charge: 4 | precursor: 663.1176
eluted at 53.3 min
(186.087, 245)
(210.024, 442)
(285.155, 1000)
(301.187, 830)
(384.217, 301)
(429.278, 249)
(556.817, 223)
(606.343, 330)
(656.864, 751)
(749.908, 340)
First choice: NGLVLNLEGQLWTVTAFQHVKPGK (prob. 0.90)
Monoisotopic mass: 2648.4439 Da | Error: -1.0 ppm | Bond coverage: 8 of 23 | Protein: Elongation factor P (efp, A0A9R0NVF0) | Protein positions: 9-32 | Species: Amycolatopsis mediterranei | Measured neutral mass: 2648.441 Da
Peak labels:
301.187 y3
429.278 y4
556.817 y10++
606.343 y11++
656.864 y12++
749.908 y13++
285.155 b3
384.217 b4
186.087 internal-GQ

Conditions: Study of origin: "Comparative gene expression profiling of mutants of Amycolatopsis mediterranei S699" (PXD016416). organism=Amycolatopsis mediterranei S699. Sample conditions: material: cells. Digestion enzyme: trypsin. The peptides were measured on Q Exactive.